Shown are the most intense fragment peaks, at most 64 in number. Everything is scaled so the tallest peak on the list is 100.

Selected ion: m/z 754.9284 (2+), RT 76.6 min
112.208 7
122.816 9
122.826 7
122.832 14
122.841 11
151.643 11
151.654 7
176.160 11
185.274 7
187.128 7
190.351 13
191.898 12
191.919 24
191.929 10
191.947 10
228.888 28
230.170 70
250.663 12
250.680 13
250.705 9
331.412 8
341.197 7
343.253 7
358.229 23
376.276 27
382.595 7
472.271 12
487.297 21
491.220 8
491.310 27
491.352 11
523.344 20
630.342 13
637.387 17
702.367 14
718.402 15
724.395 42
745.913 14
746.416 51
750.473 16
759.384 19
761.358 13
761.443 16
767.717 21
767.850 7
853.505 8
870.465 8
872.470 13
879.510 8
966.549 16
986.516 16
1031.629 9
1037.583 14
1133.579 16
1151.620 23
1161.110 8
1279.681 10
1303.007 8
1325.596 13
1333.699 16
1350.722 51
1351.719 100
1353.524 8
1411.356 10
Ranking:
1) [TMT6plex]-QNASELNFK[TMT6plex], 99%
Chemical formula: C61[13C]8H111N15[15N]2O20; Theoretical neutral mass: 1507.8400 Da; Matched intensity: 35%; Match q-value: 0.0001; Observed mass: 1507.842 Da; Order not shown by the fragments: none
Ion assignments: 230.170 (cleaved tag), 358.229 (b1), 376.276 (y1), 472.271 (b2), 523.344 (y2), 630.342 (b4), 637.387 (y3), 746.416 (parent-NH3^2+), 750.473 (y4), 759.384 (b5), 872.470 (b6), 879.510 (y5), 966.549 (y6), 986.516 (b7), 1037.583 (y7), 1133.579 (b8), 1151.620 (y8)

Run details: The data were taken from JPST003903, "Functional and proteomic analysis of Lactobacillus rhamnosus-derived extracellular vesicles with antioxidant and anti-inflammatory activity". Species: Lacticaseibacillus rhamnosus. Digestion was done with trypsin. Ions fragmented via HCD.